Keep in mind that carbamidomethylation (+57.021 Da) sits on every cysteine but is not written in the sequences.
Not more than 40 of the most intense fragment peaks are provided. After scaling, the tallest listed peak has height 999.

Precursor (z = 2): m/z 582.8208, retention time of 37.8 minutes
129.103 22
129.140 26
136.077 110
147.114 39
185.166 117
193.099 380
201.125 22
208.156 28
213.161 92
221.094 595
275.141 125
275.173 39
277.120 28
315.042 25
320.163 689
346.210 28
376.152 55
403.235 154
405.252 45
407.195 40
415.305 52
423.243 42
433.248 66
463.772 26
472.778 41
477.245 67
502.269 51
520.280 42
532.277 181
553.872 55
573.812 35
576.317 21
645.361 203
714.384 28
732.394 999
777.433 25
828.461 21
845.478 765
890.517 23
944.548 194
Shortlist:
#1 GYVISLEGAQK - very high, 99%
PTMs: none | Molecular formula: C52H85N13O17 | Intensity explained: 89% | Bonds covered: 9 of 10 | From protein: Procollagen galactosyltransferase 2 (COLGALT2, Q8IYK4) | Species: Homo sapiens | Stretches of unproven order: G1-Y2
Assignments: {"732.394": "y(7)+", "845.478": "y(8)+", "320.163": "b(3)+", "221.094": "b(2)+", "193.099": "a(2)+", "645.361": "y(6)+", "944.548": "y(9)+", "532.277": "y(5)+", "403.235": "y(4)+", "185.166": "internal VI-CO", "136.077": "Y immonium", "213.161": "internal VI", "433.248": "b(4)+", "502.269": "b(5)-H2O+", "405.252": "a(4)+", "520.280": "b(5)+", "423.243": "y(8)++", "472.778": "y(9)++", "275.173": "y(2)+", "147.114": "y(1)+", "573.812": "prec-H2O++", "714.384": "y(7)-H2O+", "346.210": "y(3)+", "463.772": "y(9)-H2O++", "201.125": "internal IS", "129.103": "y(1)-H2O+"}

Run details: Material from Homo sapiens was analysed. Fragmentation technique: HCD.